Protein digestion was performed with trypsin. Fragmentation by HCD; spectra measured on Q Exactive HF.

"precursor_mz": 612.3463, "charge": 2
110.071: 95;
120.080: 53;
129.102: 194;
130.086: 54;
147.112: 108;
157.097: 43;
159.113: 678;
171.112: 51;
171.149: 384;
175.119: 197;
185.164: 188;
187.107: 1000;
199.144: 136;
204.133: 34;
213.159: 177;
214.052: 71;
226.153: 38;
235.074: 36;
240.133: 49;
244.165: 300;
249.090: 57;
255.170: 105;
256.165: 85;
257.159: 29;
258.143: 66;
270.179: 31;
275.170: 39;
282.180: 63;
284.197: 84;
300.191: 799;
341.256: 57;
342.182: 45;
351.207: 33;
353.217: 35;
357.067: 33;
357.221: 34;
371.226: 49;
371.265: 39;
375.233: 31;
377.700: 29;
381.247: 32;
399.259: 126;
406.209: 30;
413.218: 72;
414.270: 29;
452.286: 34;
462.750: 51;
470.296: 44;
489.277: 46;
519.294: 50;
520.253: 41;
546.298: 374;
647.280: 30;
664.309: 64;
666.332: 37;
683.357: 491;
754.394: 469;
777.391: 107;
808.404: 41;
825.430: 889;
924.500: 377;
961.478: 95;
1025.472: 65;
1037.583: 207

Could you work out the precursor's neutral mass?
First m/z − 1.00728, then × 2: 1222.678 Da.

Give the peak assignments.
110.07 is imm. H | 159.11 is a2+ | 171.11 is int VA | 175.12 is y1+ | 185.16 is int VL-CO | 187.11 is b2+ | 213.16 is int VL | 282.18 is b3-H2O+ | 284.20 is int LVA | 300.19 is b3+ | 342.18 is y6++ | 357.22 is y3-H2O+ | 371.27 is a4+ | 375.23 is y3+ | 377.70 is y7++ | 381.25 is b4-H2O+ | 399.26 is b4+ | 413.22 is y8++ | 452.29 is b5-H2O+ | 462.75 is y9++ | 470.30 is b5+ | 489.28 is y4+ | 519.29 is y10++ | 546.30 is y5+ | 666.33 is y6-NH3+ | 683.36 is y6+ | 754.39 is y7+ | 808.40 is y8-NH3+ | 825.43 is y8+ | 924.50 is y9+ | 1037.58 is y10+

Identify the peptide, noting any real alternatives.
SVLVAAHGNSLR
P(correct): 99%

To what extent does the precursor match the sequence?
The mass error is -0.1 ppm, as the calculated m/z is 612.3464.

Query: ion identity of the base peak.
That peak, m/z 187.107, is b2+: the first 2 residues (SV), charge 1+.

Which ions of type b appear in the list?
b2, b3, b4 and b5.

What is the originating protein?
phosphoglycerate mutase (2,3-diphosphoglycerate-dependent) (PCOR1329_LOCUS76155, A0ABN9XF13, Prorocentrum cordatum), residues 1920 to 1931.